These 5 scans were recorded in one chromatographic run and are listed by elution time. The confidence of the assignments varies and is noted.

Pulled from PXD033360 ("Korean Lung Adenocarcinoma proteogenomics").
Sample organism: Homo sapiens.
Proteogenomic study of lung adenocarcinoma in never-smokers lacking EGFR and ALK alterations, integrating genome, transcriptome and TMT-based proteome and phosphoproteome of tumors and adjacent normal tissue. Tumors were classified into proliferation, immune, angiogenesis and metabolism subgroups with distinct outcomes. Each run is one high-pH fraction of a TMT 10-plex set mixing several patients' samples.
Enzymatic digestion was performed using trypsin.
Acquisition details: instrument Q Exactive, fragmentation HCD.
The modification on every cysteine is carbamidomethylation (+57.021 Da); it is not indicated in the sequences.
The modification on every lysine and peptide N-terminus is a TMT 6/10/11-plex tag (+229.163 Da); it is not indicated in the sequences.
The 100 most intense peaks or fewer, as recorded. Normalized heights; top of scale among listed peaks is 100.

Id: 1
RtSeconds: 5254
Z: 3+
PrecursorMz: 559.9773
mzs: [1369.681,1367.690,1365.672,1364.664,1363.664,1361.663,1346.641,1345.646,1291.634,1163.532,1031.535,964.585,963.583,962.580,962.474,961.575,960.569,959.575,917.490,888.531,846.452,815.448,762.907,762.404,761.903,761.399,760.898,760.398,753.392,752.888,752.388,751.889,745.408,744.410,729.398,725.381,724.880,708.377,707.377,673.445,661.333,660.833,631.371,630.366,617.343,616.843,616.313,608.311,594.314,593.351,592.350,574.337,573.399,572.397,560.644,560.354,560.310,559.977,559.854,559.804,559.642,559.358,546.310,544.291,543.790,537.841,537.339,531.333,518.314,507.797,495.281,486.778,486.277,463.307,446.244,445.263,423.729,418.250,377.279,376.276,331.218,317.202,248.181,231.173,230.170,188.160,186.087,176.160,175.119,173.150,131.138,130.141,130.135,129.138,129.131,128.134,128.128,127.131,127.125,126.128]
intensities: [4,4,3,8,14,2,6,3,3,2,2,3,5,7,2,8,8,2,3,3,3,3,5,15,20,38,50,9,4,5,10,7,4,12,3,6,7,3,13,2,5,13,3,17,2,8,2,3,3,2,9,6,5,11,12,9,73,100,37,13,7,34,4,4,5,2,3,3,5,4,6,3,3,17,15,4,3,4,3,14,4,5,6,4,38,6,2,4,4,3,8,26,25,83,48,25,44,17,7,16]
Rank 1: SELANARDESK (prob. 99%)
Modified residues: only the fixed ones; Protein's organism: Homo sapiens; Peptide ends: one end was not made by the enzyme
Ions assigned: {"126.128": "tag reporter", "127.125": "tag reporter", "127.131": "tag reporter", "128.128": "tag reporter", "128.134": "tag reporter", "129.131": "tag reporter", "129.138": "tag reporter", "130.135": "tag reporter", "130.141": "tag reporter", "131.138": "tag reporter", "230.170": "tag ion", "231.173": "tag ion M+1", "317.202": "b1", "376.276": "y1", "377.279": "y1 M+1", "418.250": "a2", "423.729": "y5-NH3^2+", "446.244": "b2", "463.307": "y2", "486.277": "b7^2+", "486.778": "b7^2+ M+1", "531.333": "a3", "543.790": "b8^2+", "544.291": "b8^2+ M+1", "559.977": "p^3+", "560.310": "p^3+ M+1", "560.644": "p^3+ M+2", "574.337": "y3-H2O", "592.350": "y3", "593.351": "y3 M+1", "608.311": "b9^2+", "616.843": "y9^2+", "617.343": "y9^2+ M+1", "630.366": "b4", "631.371": "b4 M+1", "707.377": "y4", "708.377": "y4 M+1", "744.410": "b5", "745.408": "b5 M+1", "815.448": "b6", "846.452": "y5-NH3", "917.490": "y6-NH3", "1031.535": "y7-NH3"}

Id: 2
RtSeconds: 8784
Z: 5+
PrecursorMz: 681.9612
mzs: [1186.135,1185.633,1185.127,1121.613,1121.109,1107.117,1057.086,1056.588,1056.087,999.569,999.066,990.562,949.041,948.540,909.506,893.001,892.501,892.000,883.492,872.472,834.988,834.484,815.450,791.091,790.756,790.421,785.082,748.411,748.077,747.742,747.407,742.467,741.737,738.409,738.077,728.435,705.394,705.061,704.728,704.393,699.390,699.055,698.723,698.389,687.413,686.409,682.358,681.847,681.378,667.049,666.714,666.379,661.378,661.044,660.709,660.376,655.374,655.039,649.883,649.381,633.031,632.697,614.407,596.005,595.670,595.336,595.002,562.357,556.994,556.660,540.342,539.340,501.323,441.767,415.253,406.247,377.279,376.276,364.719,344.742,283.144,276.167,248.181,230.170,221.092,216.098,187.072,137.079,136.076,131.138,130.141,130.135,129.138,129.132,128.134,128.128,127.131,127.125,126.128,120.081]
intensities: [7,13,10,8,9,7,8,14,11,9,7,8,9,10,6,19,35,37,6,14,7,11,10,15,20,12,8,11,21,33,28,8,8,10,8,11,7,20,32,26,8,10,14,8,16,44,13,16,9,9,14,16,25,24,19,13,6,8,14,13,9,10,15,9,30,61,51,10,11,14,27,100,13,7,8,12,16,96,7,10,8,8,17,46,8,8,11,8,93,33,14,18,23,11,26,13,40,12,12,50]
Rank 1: TKPIWTRNPDDITNEEYGEFYK isolated at M+2 (prob. 99%)
Modified residues: only the fixed ones; Protein's organism: Homo sapiens
Ions assigned: {"120.081": "imm(F)", "126.128": "tag reporter", "127.125": "tag reporter", "127.131": "tag reporter", "128.128": "tag reporter", "128.134": "tag reporter", "129.132": "tag reporter", "129.138": "tag reporter", "130.135": "tag reporter", "130.141": "tag reporter", "131.138": "tag reporter", "136.076": "imm(Y)", "137.079": "imm(Y) M+1", "187.072": "int. GE", "216.098": "int. TN", "221.092": "int. YG", "230.170": "tag ion", "344.742": "b2^2+", "376.276": "y1", "377.279": "y1 M+1", "539.340": "y2", "540.342": "y2 M+1", "556.660": "b10^3+", "556.994": "b10^3+ M+1", "595.002": "b11^3+", "595.336": "b11^3+ M+1", "595.670": "b11^3+ M+2", "596.005": "b11^3+ M+3", "632.697": "b12^3+", "633.031": "b12^3+ M+1", "666.379": "b13^3+", "666.714": "b13^3+ M+1", "667.049": "b13^3+ M+2", "686.409": "y3", "687.413": "y3 M+1", "704.393": "b14^3+", "704.728": "b14^3+ M+1", "705.061": "b14^3+ M+2", "705.394": "b14^3+ M+3", "747.407": "b15^3+", "747.742": "b15^3+ M+1", "748.077": "b15^3+ M+2", "748.411": "b15^3+ M+3", "790.421": "b16^3+", "790.756": "b16^3+ M+1", "791.091": "b16^3+ M+2", "815.450": "y4", "834.484": "b10^2+", "834.988": "b10^2+ M+1", "872.472": "y5", "883.492": "b11-NH3^2+", "892.000": "b11^2+", "892.501": "b11^2+ M+1", "893.001": "b11^2+ M+2", "948.540": "b12^2+", "949.041": "b12^2+ M+1", "999.066": "b13^2+", "999.569": "b13^2+ M+1", "1056.087": "b14^2+", "1056.588": "b14^2+ M+1", "1057.086": "b14^2+ M+2", "1185.127": "b16^2+", "1185.633": "b16^2+ M+1", "1186.135": "b16^2+ M+2"}

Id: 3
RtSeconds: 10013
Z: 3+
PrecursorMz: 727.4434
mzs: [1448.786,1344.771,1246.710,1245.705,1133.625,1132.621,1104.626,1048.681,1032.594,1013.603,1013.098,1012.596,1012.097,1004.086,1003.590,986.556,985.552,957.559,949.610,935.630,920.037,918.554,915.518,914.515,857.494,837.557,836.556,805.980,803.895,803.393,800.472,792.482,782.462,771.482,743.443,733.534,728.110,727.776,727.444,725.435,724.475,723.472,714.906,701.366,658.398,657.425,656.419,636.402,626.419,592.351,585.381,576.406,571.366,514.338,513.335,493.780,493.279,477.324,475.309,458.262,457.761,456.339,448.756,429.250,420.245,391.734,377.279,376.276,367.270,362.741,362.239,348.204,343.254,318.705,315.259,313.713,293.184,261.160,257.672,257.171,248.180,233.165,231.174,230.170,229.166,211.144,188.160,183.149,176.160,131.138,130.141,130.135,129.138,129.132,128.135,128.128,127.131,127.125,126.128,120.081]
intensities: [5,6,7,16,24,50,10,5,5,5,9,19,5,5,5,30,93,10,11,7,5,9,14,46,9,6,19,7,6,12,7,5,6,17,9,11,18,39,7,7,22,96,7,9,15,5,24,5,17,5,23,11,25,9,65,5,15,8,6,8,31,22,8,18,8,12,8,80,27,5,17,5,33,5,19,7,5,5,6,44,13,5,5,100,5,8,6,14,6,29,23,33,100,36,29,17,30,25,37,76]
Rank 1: IIEASGGGAFLVLPLHK (prob. 99%)
Modified residues: only the fixed ones; Protein's organism: Homo sapiens; Peptide ends: one end was not made by the enzyme
Ions assigned: {"120.081": "imm(F)", "126.128": "tag reporter", "127.125": "tag reporter", "127.131": "tag reporter", "128.128": "tag reporter", "128.135": "tag reporter", "129.132": "tag reporter", "129.138": "tag reporter", "130.135": "tag reporter", "130.141": "tag reporter", "131.138": "tag reporter", "183.149": "int. LP-CO", "211.144": "int. LP", "230.170": "tag ion", "231.174": "tag ion M+1", "233.165": "int. FL-CO", "257.171": "y2^2+", "257.672": "y2^2+ M+1", "261.160": "int. FL", "313.713": "y3^2+", "315.259": "a1", "343.254": "b1", "348.204": "int. PLH", "362.239": "y4^2+", "362.741": "y4^2+ M+1", "376.276": "y1", "377.279": "y1 M+1", "456.339": "b2", "513.335": "y2", "514.338": "y2 M+1", "585.381": "b3", "626.419": "y3", "656.419": "b4", "657.425": "b4 M+1", "723.472": "y4", "724.475": "y4 M+1", "725.435": "b5-H2O", "727.444": "p^3+", "782.462": "b6-H2O", "800.472": "b6", "836.556": "y5", "837.557": "y5 M+1", "857.494": "b7", "914.515": "b8", "915.518": "b8 M+1", "935.630": "y6", "957.559": "a9", "985.552": "b9", "986.556": "b9 M+1", "1104.626": "a10", "1132.621": "b10", "1133.625": "b10 M+1", "1245.705": "b11", "1246.710": "b11 M+1", "1344.771": "b12"}

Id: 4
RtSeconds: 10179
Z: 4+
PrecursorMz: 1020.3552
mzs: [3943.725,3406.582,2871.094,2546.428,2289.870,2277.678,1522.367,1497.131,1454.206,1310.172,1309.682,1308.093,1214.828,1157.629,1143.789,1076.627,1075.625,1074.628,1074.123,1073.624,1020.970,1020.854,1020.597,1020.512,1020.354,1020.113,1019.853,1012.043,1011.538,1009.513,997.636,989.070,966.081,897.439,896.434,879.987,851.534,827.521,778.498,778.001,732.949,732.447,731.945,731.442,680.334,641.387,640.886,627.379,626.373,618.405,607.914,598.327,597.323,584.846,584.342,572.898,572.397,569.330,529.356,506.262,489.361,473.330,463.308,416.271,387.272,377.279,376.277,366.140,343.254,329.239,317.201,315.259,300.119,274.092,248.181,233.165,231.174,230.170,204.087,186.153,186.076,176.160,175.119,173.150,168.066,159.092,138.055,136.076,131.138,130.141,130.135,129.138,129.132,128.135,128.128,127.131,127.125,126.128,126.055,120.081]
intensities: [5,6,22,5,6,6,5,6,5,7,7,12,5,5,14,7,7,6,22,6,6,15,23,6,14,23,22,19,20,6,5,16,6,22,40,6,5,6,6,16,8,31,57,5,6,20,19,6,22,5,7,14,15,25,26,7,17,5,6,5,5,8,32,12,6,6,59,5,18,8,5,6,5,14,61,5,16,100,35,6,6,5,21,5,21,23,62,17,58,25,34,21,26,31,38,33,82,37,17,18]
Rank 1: SVLGQLGITKVFSNGADLSGVTEEAPLKLSK isolated at M+3 (prob. 80%); alternatively SVLGQLGITKVFSN(+0.98)GADLSGVTEEAPLKLSK isolated at M+2 (prob. 10%)
A deamidated peptide is hard to tell from a heavier isotope of the unmodified one.
Protein's organism: Homo sapiens
Ions assigned, assuming the first: {"120.081": "imm(F)", "126.128": "tag reporter", "127.125": "tag reporter", "127.131": "tag reporter", "128.128": "tag reporter", "128.135": "tag reporter", "129.132": "tag reporter", "129.138": "tag reporter", "130.135": "tag reporter", "130.141": "tag reporter", "131.138": "tag reporter", "230.170": "tag ion", "231.174": "tag ion M+1", "317.201": "b1", "376.277": "y1", "377.279": "y1 M+1", "416.271": "b2", "463.308": "y2", "529.356": "b3", "572.397": "y6^2+", "572.898": "y6^2+ M+1", "607.914": "y7^2+", "778.001": "b11^2+", "778.498": "b11^2+ M+1", "827.521": "b6", "851.534": "b12^2+", "997.636": "b8", "1073.624": "b17^2+", "1074.123": "b17^2+ M+1", "1074.628": "b17^2+ M+2", "1143.789": "y6", "1214.828": "y7"}

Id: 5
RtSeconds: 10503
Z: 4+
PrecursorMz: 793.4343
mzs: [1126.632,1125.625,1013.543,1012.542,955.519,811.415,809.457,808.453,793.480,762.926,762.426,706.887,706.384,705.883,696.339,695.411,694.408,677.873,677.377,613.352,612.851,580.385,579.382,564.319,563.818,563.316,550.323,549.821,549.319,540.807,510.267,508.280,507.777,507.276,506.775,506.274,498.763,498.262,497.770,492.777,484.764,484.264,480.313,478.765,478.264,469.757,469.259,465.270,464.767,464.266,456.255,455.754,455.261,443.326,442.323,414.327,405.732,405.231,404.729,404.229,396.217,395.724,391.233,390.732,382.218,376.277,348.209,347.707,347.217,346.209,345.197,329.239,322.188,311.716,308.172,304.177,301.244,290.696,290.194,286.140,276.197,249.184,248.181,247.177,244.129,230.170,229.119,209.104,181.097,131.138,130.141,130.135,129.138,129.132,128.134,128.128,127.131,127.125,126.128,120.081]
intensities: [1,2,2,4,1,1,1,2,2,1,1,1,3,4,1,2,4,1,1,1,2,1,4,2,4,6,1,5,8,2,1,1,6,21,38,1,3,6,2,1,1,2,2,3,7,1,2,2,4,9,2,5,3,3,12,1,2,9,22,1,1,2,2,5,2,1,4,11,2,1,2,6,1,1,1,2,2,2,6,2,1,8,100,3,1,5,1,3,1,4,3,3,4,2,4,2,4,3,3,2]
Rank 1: VIHDNFGIVEGLM(+15.99)TTVHAITATQKT (prob. 90%)
Modified residues: oxidation on M13; Protein's organism: Homo sapiens; Peptide ends: one end was not made by the enzyme
Ions assigned: {"120.081": "imm(F)", "126.128": "tag reporter", "127.125": "tag reporter", "127.131": "tag reporter", "128.128": "tag reporter", "128.134": "tag reporter", "129.132": "tag reporter", "129.138": "tag reporter", "130.135": "tag reporter", "130.141": "tag reporter", "131.138": "tag reporter", "209.104": "int. HA", "229.119": "int. VE", "230.170": "tag ion", "286.140": "int. VEG", "290.194": "b3^2+", "290.696": "b3^2+ M+1", "301.244": "a1", "308.172": "int. VHA", "322.188": "int. HAI", "329.239": "b1", "347.707": "b4^2+", "348.209": "b4^2+ M+1", "395.724": "b5-H2O^2+", "396.217": "b5-NH3^2+", "404.729": "b5^2+", "405.231": "b5^2+ M+1", "405.732": "b5^2+ M+2", "414.327": "a2", "442.323": "b2", "443.326": "b2 M+1", "469.259": "b6-H2O^2+", "469.757": "b6-H2O^2+ M+1", "478.264": "b6^2+", "478.765": "b6^2+ M+1", "497.770": "b7-H2O^2+", "498.262": "b7-NH3^2+", "498.763": "b7-NH3^2+ M+1", "506.775": "b7^2+", "507.276": "b7^2+ M+1", "507.777": "b7^2+ M+2", "508.280": "b7^2+ M+3", "563.316": "b8^2+", "563.818": "b8^2+ M+1", "564.319": "b8^2+ M+2", "579.382": "b3", "580.385": "b3 M+1", "612.851": "b9^2+", "613.352": "b9^2+ M+1", "677.377": "b10^2+", "677.873": "b10^2+ M+1", "694.408": "b4", "695.411": "b4 M+1", "705.883": "b11^2+", "706.384": "b11^2+ M+1", "706.887": "b11^2+ M+2", "762.426": "b12^2+", "762.926": "b12^2+ M+1", "808.453": "b5", "809.457": "b5 M+1", "955.519": "b6", "1012.542": "b7", "1013.543": "b7 M+1", "1125.625": "b8", "1126.632": "b8 M+1"}